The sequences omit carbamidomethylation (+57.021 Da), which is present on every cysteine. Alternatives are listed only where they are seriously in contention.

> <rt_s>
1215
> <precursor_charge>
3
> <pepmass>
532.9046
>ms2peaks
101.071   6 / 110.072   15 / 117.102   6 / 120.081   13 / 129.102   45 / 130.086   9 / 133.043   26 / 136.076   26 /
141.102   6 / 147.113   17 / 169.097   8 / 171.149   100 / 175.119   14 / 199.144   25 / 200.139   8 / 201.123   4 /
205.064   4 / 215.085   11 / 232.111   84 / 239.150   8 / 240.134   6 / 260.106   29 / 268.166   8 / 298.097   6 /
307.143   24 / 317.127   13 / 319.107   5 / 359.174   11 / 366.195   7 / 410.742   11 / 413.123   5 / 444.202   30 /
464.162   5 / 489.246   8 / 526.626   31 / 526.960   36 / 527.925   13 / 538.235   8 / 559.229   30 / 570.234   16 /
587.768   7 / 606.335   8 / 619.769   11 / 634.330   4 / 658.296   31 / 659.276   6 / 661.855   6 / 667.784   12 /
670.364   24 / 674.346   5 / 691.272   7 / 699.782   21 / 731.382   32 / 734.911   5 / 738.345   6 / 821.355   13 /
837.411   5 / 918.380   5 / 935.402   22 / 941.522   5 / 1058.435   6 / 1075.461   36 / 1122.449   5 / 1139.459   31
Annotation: y(1) +K = 147.11; y(2) +C = 307.14; y(3) +H = 444.20; y(4) +D = 559.23; y(5) +V = 658.30; y(6) +Y = 821.36; y(7) +N = 935.40; y(9) +GM[Oxidation] = 1139.46; y(9)^2 = 570.23; y(10)^2 +V = 619.77; y(11)^2 +C = 699.78; b(2) +VV = 199.14; b(3) +C = 359.17; y(1)-H2O = 129.10; y(1)-NH3 = 130.09; y(7)-NH3 = 918.38; y(9)-CH4SO = 1075.46; y(9)-CH4SO^2 = 538.24; y(10)-CH4SO^2 = 587.77; y(11)-CH4SO^2 = 667.78; y(11)-NH3^2 = 691.27; a(2) = 171.15; int GM[Oxidation] = 205.06; int VC-CO = 232.11; int VC = 260.11; int HC = 298.10; int CVG = 317.13; int GM[Oxidation]N = 319.11; int DHC = 413.12; int CVGM[Oxidation] = 464.16; imm. H = 110.07; imm. C(cam) = 133.04; imm. Y = 136.08
Assignment: VVCVGM[Oxidation]NYVDHCK
Probability correct: 99%
Modifications: oxidation on M6
Formula: C66H105N19O21S3
Calculated mass: 1595.6895 Da
Precursor error: +1.6 ppm
Backbone bonds with an ion: 10 of 12
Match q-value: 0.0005
Measured neutral mass: 1595.692 Da
Order taken from the database: G5-M6

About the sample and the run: The sample comes from Homo sapiens. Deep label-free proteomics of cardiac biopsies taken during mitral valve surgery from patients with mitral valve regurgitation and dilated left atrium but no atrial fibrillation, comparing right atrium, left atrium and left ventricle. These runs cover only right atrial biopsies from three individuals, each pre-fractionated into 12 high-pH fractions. Conditions of this sample: material: right atrium biopsy; clinical group: mitral valve regurgitation; fraction: 7. Proteolysis: trypsin. These are HCD spectra acquired on Q Exactive.